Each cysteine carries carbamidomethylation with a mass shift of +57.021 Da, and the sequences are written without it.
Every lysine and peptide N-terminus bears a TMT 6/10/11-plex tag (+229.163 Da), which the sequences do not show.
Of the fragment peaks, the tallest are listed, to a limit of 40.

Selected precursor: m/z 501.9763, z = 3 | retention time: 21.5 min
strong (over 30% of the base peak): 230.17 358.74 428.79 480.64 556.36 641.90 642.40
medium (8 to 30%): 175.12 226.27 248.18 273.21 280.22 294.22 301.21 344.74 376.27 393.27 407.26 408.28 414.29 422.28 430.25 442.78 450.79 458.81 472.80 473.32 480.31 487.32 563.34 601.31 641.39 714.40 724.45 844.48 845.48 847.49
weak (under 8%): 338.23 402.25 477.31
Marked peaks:
| m/z | ion |
|---|---|
| 480.64 | precursor-CH4SO 3+ |
| 230.17 | cleaved tag |
| 556.36 | y3-CH4SO |
| 358.74 | b2 2+ |
| 376.27 | y1 |
| 442.78 | b4 2+ |
| 724.45 | y5-CH4SO |
| 407.26 | b3 2+ |
| 294.22 | b1 2+ |
Hits:
- KEPAPM[Oxidation]K - 0.90
PTMs: oxidation on M6 | Molecular formula: C59[13C]12H121N12[15N]3O17S | Monoisotopic mass: 1502.9099 Da | Mass error: -1.9 ppm | Matched intensity: 40% | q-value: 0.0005 | Precursor neutral mass: 1502.907 Da | Order taken from the database: P5-M6

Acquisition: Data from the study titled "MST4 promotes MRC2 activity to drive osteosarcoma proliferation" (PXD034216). The sample is from Homo sapiens. Enzyme used for proteolysis: trypsin. Spectra were recorded on Orbitrap Fusion using HCD fragmentation.